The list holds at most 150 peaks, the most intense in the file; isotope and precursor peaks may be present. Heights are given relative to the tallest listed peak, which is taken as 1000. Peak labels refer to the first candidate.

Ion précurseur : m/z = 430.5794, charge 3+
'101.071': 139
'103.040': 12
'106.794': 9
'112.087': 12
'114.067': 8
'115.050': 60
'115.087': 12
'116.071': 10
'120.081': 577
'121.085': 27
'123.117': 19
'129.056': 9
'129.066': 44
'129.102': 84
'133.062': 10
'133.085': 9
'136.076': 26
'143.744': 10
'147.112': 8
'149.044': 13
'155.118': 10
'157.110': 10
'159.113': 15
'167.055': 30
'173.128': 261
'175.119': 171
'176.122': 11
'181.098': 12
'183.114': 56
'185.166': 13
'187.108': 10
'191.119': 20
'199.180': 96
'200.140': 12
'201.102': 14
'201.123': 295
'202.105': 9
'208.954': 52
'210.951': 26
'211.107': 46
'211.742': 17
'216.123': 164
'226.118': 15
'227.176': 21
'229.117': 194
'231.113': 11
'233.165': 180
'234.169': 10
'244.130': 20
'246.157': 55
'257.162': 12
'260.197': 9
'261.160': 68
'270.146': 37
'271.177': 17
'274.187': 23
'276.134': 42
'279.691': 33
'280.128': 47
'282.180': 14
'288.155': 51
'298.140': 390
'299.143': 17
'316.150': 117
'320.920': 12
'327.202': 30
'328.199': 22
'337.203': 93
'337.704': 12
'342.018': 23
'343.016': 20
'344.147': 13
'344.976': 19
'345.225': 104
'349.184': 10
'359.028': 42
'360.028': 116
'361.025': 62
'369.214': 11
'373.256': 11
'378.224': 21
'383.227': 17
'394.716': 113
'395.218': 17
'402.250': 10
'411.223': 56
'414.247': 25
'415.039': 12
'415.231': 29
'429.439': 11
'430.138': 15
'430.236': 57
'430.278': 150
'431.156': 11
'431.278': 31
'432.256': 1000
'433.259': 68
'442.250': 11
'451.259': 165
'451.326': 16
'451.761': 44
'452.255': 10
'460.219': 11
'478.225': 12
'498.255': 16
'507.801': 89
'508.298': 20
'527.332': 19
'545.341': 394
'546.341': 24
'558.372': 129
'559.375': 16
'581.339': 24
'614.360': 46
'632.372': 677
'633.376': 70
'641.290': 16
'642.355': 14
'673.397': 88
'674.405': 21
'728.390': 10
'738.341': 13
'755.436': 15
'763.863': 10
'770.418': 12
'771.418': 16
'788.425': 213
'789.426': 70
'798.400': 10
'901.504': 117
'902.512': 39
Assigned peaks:
mz,ion
175.119,y1 +R
274.187,y2 +V
373.256,y3 +V
558.372,y5 +KG
279.691,y5^2+
673.397,y6 +D
337.203,y6^2+
788.425,y7 +D
394.716,y7^2+
901.504,y8 +I
451.259,y8^2+
507.801,y9^2+ +L
581.339,y10^2+ +F
129.066,b2 +GA
276.134,b3 +F
157.110,y1-18
257.162,y2-17
271.177,y5-17^2+
328.199,y6-18^2+
770.418,y7-18
442.250,y8-18^2+
101.071,a2
344.147,IDD internal
112.087,immonium R-17
120.081,immonium F
121.085,immonium F iso1
176.122,y1 iso1
337.704,y6^2+ iso1
395.218,y7^2+ iso1
451.761,y8^2+ iso1
508.298,y9^2+ iso1
559.375,y5 iso1
674.405,y6 iso1
789.426,y7 iso1
902.512,y8 iso1
Candidate: GAFLIDDKGVVR - very high
Modifications: none
Elemental formula: C58H96N16O17
Explained intensity: 29%
Cleavages seen: 9 of 11
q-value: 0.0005
Observed mass: 1288.716 Da
Order taken from the database: G1-A2, K8-G9
Probably co-isolated: LVNILPYESSR, charge 3, m/z 430.91; its peaks: b3 327.202, y3 349.184, y4 478.225, y5 641.290, y6 738.341

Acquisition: Peptides were produced with trypsin as the protease.